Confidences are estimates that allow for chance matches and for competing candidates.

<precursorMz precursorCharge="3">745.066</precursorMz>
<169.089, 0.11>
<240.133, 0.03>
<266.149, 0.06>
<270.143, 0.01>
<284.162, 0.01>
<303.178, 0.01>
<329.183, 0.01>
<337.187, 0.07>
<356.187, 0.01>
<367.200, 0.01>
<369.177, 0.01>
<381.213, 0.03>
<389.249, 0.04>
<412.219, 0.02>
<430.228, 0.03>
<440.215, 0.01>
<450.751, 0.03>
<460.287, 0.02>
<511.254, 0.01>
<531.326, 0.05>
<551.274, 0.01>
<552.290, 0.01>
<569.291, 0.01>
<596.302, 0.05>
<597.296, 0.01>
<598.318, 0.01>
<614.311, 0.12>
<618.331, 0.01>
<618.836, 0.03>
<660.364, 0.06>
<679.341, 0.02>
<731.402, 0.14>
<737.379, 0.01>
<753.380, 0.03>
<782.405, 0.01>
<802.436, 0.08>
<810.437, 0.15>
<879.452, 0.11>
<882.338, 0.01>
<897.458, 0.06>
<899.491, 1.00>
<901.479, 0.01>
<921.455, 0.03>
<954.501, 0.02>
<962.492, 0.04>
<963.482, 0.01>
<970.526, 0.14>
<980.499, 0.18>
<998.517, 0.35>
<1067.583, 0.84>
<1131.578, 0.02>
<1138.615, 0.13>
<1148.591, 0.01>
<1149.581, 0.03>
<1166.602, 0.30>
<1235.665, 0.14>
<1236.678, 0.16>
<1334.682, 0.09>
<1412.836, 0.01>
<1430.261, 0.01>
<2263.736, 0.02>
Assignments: 240.133 [internal APA], 266.149 [internal PAP], 270.143 [internal TPA], 284.162 [internal SPV], 329.183 [b3], 337.187 [internal PAPA], 356.187 [b7++], 369.177 [internal PAAE], 381.213 [internal PSPV], 389.249 [y4], 412.219 [b4-H2O], 430.228 [b4], 440.215 [internal PAAEA], 460.287 [y5], 531.326 [y6], 569.291 [internal PSPVST], 596.302 [b6-H2O], 597.296 [b6-NH3], 614.311 [b6], 618.331 [y14++], 660.364 [y7], 731.402 [y8], 802.436 [y9], 810.437 [b8], 879.452 [b9-H2O], 897.458 [b9], 899.491 [y10], 970.526 [y11], 980.499 [b10-H2O], 998.517 [b10], 1067.583 [y12], 1138.615 [y13], 1148.591 [b12-H2O], 1149.581 [b12-NH3], 1166.602 [b12], 1235.665 [y14], 1236.678 [y14 isotope], 1334.682 [b14]
Interpretation: KAETPSPVSTPAPAPAAEAAGGKK
Probability: 99%
Monoisotopic mass: 2232.1750 Da | Share of listed intensity explained: 90% | Protein match: Eukaryotic translation initiation factor 5B (SMACR_01718, A0A8S9A5E6) | Residues: 195-218 | Species: Sordaria macrospora | Observed mass: 2232.176 Da

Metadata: organism=Sordaria macrospora. Sample conditions: strain: R19027 (wild type); genotype: wild type; genome: PRJNA391581; material: mycelium; time: 7 days; medium: BMM liquid medium; method: trypsin digestion, pH 8. Proteins were cut into peptides with trypsin.